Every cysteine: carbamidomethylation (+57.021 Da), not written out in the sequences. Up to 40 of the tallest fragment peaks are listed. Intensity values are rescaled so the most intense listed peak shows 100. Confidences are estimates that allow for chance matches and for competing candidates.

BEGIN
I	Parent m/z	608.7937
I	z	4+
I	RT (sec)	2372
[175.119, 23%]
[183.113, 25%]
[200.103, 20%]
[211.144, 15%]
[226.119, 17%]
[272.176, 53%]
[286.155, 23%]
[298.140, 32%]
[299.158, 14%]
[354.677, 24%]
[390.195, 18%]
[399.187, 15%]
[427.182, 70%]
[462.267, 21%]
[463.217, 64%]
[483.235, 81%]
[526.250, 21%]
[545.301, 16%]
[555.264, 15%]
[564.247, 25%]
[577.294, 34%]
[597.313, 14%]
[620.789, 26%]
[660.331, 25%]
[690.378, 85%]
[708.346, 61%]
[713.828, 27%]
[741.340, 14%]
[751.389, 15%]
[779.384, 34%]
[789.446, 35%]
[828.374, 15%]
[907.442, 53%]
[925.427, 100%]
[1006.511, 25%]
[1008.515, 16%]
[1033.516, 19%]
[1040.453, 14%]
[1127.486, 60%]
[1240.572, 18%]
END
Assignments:
mz,ion
175.12,y1 +R
555.26,y4 +ENH
741.34,y5 +W
828.37,y6 +S
925.43,y7 +P
463.22,y7^2
1040.45,y8 +D
1127.49,y9 +S
564.25,y9^2
1240.57,y10 +I
620.79,y10^2
713.83,y11^2 +W
483.24,b3 +RYY
708.35,b5 +PQ
354.68,b5^2
779.38,b6 +A
390.20,b6^2
907.44,b7 +Q
1006.51,b8 +V
751.39,a6
200.10,int. QA
226.12,int. PQ
286.16,int. VW
Top hit: RYYPQAQVWISDPSWENHR (almost certain)
PTMs: none; Mass error: -0.0 ppm; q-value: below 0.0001; Protein: Aspartate/tyrosine/aromatic aminotransferase (tyrB2, Q0K2A2); Organism: Cupriavidus necator; Measured neutral mass: 2431.146 Da

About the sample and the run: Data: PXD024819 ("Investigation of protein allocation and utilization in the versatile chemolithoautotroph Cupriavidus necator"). Species of origin: Cupriavidus necator H16. The study asks how the chemolithoautotroph Cupriavidus necator H16 allocates its proteome across growth conditions. Cells were grown in chemostats limited by fructose, formate, succinate or ammonium, with the dilution (growth) rate raised stepwise from 0.05 to 0.25 per hour. Steady-state proteomes were quantified label-free and used to constrain a resource balance analysis model. Enzymatic digestion was performed using trypsin. Acquisition details: instrument Q Exactive HF, fragmentation HCD.